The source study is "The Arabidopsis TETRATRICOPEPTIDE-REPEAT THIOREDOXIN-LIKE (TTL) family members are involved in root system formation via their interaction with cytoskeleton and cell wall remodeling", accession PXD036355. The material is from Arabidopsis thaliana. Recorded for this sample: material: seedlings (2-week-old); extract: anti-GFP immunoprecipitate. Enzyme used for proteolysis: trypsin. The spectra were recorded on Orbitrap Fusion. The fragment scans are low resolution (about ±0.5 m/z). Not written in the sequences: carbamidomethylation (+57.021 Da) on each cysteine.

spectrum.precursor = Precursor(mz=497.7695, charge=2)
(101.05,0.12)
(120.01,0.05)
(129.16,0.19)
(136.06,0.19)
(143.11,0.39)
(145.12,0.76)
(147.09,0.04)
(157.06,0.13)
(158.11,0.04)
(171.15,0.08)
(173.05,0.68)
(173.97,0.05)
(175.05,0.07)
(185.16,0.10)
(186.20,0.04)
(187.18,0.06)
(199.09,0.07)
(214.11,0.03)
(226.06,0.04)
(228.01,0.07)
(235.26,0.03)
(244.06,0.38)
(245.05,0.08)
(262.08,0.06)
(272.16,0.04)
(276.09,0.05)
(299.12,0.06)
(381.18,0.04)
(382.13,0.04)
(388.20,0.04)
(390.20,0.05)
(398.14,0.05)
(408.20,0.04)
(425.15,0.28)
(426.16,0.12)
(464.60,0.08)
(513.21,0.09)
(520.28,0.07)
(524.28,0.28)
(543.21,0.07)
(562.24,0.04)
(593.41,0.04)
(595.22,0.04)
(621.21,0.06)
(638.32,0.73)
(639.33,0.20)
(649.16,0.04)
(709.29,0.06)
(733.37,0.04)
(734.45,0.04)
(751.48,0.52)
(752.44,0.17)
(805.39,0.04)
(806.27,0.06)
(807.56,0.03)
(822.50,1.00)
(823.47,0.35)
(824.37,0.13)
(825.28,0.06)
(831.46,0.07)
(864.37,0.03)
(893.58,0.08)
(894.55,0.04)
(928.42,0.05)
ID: TAALNVYSR [almost certain]
Formula: C43H71N13O14; Theoretical neutral mass: 993.5243 Da; Precursor error: +0.1 ppm; Bonds covered: 8 of 8; Peptide ends: one end was not made by the enzyme; Stretches of unproven order: none
Peak assignments: imm. Y 136.06, a2 145.12, y1-18 157.06, b2 173.05, y1 175.05, b3-18 226.06, b3 244.06, y2 262.08, y3-17 408.20, y3 425.15, y4 524.28, y5-17 621.21, y5 638.32, y5 M+1 639.33, y6-17 734.45, y6 751.48, y6 M+1 752.44, y7-17 805.39, y7 822.50, y7 M+1 823.47, y8 893.58, y8 M+1 894.55